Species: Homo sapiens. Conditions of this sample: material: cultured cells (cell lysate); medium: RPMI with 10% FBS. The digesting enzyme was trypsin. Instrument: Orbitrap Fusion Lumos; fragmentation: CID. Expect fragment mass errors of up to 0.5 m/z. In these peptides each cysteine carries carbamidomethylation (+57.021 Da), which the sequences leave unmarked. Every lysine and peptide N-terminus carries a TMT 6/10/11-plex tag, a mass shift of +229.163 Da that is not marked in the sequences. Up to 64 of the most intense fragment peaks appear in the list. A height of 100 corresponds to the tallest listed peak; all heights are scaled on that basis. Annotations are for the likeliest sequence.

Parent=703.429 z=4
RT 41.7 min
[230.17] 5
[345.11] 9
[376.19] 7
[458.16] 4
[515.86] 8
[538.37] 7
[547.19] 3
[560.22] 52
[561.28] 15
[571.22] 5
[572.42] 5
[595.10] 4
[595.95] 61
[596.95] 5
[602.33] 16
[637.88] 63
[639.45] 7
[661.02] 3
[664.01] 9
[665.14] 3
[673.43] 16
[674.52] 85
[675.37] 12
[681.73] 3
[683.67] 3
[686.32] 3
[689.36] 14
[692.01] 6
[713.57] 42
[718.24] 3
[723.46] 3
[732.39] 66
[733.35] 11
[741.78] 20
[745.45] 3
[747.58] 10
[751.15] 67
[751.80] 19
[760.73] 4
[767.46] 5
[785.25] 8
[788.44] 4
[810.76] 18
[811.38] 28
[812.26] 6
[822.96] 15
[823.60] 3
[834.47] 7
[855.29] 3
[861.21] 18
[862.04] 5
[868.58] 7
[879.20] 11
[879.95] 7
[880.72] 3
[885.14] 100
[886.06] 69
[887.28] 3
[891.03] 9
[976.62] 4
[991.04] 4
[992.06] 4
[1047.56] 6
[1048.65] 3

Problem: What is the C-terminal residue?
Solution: That is lysine (K).

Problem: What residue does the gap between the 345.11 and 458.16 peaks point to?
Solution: With a residue mass of 113.08, leucine or isoleucine (L/I) matches the gap of 113.05.

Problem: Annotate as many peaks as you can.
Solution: {"376.19": "y1", "560.22": "y3", "673.43": "y4", "674.52": "y8^2+", "767.46": "y10^2+", "811.38": "y11^2+", "868.58": "y12^2+", "747.58": "y14^3+", "822.96": "y16^3+", "345.11": "b1", "458.16": "b2", "571.22": "b3", "595.95": "b6^2+", "834.47": "b11^2+", "891.03": "b12^2+", "713.57": "b13^3+", "751.15": "b14^3+", "732.39": "b9^2+ or y9^2+", "561.28": "y3 isotope"}

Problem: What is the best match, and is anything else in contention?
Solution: DLLFKDSADGFLKIPSK (prob. 99%)

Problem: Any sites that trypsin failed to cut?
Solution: The sequence shows 2: after K5 and K13.

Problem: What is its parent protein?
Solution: Serotransferrin (TF, Q29443, Bos taurus), residues 315 to 331.